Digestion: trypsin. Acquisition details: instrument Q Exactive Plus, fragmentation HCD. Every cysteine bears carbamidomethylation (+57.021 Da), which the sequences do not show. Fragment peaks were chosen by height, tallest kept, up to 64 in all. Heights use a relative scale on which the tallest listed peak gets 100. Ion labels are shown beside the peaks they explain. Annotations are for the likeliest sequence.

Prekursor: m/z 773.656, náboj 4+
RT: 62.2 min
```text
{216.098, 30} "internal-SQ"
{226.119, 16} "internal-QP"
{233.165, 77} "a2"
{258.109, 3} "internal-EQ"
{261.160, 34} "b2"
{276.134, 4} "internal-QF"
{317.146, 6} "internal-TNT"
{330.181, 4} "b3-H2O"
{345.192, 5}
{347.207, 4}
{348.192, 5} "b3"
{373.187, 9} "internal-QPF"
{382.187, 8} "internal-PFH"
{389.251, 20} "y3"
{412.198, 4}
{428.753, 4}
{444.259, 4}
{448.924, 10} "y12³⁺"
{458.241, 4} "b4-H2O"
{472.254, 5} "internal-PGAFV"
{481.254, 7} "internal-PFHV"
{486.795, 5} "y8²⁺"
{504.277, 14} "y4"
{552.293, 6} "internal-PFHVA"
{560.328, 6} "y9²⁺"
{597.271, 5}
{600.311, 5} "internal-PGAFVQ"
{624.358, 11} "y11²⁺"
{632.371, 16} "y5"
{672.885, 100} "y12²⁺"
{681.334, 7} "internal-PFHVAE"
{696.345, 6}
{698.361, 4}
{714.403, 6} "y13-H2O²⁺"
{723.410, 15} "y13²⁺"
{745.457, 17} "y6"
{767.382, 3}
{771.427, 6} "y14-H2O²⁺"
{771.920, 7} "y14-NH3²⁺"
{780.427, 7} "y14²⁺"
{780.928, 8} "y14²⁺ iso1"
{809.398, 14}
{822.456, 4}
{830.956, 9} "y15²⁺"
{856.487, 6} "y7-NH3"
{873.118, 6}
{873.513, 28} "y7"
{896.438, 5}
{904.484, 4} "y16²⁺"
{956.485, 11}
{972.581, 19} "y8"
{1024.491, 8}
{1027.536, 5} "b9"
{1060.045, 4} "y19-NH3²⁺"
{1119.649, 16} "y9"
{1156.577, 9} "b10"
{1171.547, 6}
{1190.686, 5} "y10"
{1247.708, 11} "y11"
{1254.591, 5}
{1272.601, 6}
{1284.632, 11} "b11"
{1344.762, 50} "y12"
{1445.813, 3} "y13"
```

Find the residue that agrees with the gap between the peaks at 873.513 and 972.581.
The distance between the peaks is 99.068, which fits the residue mass of valine (V), 99.068.

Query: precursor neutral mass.
Using (m/z − 1.00728) × 4, the mass is 3090.595 Da.

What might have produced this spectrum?
FLSQPFHVAEQFTNTPGAFVQLKDTIR (prob. 99%)